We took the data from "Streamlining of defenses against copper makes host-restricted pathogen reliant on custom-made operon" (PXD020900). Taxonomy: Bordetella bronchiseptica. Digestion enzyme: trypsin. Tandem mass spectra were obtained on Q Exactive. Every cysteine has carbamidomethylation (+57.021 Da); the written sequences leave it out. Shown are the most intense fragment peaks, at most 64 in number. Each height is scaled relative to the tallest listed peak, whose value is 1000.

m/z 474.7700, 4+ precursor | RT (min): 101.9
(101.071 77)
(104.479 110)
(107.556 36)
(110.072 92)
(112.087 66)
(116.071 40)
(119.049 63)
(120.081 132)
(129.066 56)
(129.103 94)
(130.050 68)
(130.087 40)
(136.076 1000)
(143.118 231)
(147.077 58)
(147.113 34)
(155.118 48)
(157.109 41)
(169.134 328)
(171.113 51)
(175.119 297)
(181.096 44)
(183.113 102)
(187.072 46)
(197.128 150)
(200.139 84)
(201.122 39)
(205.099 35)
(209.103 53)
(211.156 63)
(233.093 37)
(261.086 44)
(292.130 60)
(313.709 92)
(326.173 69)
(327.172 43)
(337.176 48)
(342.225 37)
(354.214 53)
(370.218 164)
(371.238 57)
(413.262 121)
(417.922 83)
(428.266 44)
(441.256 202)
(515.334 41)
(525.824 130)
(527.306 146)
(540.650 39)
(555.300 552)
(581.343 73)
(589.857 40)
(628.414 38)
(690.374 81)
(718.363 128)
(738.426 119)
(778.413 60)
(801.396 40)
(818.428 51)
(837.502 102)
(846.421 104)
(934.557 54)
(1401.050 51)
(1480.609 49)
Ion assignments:
101.071: immonium Q
112.087: immonium R-NH3
120.081: b2-NH3^2+
129.066: internal GA
136.076: immonium Y
157.109: y1-H2O
169.134: internal VP-CO
175.119: y1
197.128: internal VP
292.130: internal YQ
313.709: y5^2+
326.173: internal PVE
342.225: a4
354.214: y3-NH3
370.218: b4
371.238: y3
413.262: a5
441.256: b5
525.824: y9^2+
527.306: a6
555.300: b6
581.343: y10-NH3^2+
589.857: y10^2+
718.363: b7
738.426: y6-NH3
818.428: a8
837.502: y7-NH3
846.421: b8
934.557: y8-NH3
Sequence: RVGGANYQVPVEVRPVR
Est. probability: 0.99
Modifications: none
Chemical formula: C83H138N28O23
Precursor mass error: +1.0 ppm
Explained intensity: 68%
Bond coverage: 8 of 16
Protein: Small ribosomal subunit protein uS7 (rpsG, Q7WRC8)
Organism: Bordetella bronchiseptica
Measured neutral mass: 1895.051 Da
Order not fixed by the main ion series: R1-G4, V9-E12, V13-R14, P15-V16